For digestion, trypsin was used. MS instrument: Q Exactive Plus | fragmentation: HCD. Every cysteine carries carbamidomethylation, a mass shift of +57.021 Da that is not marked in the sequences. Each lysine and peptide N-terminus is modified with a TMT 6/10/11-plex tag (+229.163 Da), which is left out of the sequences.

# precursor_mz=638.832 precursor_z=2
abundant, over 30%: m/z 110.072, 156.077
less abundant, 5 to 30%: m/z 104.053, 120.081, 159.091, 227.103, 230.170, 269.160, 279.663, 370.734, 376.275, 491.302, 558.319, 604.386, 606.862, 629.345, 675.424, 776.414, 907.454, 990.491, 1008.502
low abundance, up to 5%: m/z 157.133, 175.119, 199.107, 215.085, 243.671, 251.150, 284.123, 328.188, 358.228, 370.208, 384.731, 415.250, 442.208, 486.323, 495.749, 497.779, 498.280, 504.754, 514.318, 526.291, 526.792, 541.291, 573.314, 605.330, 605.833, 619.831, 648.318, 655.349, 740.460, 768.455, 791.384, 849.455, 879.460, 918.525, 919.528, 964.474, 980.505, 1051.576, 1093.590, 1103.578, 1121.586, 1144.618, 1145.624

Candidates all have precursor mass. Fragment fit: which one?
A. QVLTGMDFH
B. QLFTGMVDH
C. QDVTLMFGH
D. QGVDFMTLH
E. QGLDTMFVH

D
b and y ions matched to peaks: 3 for A, 3 for B, 3 for C, 12 for D and 4 for E.

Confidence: 0.99
Assigned peaks: 156.08 y1 +H; 269.16 y2 +L; 370.21 y3 +T; 648.32 y5 +FM; 358.23 b1 +Q; 415.25 b2 +G; 514.32 b3 +V; 629.35 b4 +D; 776.41 b5 +F; 907.45 b6 +M; 1008.50 b7 +T; 1121.59 b8 +L; 251.15 y2-H2O; 990.49 b7-H2O; 1103.58 b8-H2O; 486.32 a3; 879.46 a6; 980.51 a7; 1093.59 a8; 104.05 Imm-M; 110.07 Imm-H; 120.08 Imm-F; 230.17 whole tag